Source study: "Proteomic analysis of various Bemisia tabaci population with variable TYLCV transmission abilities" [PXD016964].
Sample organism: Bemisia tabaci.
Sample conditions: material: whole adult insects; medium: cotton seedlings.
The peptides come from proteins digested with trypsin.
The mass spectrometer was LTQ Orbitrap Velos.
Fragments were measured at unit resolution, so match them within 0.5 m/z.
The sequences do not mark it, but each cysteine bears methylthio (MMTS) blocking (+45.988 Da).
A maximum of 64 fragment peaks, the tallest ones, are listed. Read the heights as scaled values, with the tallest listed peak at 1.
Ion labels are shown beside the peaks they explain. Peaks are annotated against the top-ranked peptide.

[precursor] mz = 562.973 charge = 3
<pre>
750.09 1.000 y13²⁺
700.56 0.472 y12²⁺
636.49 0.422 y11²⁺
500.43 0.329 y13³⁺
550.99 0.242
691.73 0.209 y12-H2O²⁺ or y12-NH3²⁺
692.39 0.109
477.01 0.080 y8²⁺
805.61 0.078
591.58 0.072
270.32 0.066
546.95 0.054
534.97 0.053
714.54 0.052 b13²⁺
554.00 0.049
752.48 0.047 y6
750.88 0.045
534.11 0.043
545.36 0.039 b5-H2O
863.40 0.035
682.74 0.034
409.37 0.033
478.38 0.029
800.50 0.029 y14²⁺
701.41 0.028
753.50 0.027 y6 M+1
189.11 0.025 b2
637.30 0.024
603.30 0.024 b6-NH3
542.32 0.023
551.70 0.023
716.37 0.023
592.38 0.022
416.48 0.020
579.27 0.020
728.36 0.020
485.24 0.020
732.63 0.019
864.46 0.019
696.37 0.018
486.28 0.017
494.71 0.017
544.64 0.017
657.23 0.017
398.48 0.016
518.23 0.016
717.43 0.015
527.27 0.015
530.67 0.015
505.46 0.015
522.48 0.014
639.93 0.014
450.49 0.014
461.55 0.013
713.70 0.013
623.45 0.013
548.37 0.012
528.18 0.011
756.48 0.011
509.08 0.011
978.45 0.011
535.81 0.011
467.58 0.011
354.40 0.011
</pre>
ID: STVQFGDTVEHLLIK
P(correct): 0.99
Also possible: none
Mods: none
Formula: C76H123N19O24
Monoisotopic mass: 1685.8988 Da
Intensity explained: 64%
Organism: Bemisia tabaci
Stretches of unproven order: F5-D7, T8-V9, E10-L13, I14-K15